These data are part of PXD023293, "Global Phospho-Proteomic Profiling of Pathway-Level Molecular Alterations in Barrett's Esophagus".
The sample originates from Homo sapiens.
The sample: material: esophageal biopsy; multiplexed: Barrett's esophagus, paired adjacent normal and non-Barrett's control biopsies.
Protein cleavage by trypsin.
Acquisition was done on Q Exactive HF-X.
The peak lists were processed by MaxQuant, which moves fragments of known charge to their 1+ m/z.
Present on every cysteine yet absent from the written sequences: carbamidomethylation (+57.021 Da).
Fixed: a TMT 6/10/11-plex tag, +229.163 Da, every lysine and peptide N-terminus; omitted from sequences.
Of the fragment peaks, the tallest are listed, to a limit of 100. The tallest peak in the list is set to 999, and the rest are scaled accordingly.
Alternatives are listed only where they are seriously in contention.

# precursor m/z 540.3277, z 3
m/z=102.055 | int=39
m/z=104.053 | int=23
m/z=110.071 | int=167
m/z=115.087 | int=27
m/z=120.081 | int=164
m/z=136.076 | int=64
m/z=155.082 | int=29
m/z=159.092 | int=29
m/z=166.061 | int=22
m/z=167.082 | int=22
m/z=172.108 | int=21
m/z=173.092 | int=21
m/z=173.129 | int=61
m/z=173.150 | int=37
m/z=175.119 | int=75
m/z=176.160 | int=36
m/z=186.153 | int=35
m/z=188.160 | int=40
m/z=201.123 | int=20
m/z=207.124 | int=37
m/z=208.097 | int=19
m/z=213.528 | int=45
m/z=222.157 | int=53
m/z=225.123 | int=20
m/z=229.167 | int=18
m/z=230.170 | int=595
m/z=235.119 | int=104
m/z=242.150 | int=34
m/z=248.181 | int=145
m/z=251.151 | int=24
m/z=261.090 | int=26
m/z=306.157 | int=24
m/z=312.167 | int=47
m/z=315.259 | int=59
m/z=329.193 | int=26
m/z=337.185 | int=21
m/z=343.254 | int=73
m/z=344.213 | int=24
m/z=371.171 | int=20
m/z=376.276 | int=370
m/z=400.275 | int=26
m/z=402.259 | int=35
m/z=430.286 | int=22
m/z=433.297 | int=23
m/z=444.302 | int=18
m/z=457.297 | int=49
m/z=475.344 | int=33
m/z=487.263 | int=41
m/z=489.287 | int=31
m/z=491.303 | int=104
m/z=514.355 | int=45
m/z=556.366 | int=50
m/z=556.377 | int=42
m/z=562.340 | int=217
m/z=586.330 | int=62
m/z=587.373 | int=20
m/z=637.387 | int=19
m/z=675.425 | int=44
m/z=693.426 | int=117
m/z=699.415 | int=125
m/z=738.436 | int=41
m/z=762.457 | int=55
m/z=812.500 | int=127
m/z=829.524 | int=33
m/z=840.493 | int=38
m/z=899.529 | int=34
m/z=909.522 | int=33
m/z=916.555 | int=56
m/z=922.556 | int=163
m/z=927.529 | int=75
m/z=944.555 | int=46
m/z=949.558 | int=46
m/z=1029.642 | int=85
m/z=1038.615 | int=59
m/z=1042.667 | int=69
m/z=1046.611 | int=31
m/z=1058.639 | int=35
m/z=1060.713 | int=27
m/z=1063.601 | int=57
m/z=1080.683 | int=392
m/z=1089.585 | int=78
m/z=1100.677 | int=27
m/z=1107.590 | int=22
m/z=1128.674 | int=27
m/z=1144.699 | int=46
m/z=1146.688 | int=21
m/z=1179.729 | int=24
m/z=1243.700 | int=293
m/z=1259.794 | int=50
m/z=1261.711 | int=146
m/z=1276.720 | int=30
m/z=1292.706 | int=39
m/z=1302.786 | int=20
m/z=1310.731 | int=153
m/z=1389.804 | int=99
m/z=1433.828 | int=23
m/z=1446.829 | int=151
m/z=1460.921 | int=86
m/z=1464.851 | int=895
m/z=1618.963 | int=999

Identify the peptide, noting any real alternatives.
LGRPGFSIADK
Conf.: 0.99

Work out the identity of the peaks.
y1 376.276, y2 491.303, y3 562.340, y4 675.425, y5 762.457, y6 909.522, y8 1063.601, y10 1276.720, b1 343.254, b2 400.275, b3 556.377, b7 944.555, b9 1128.674, b10 1243.700, b5-NH3 693.426, b6-NH3 840.493, b7-NH3 927.529, a1 315.259, a7 916.555, a9 1100.677, precursor 1618.963, immonium F 120.081, intact tag 230.170

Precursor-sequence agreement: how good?
Theoretical m/z 540.3276; mass error +0.3 ppm.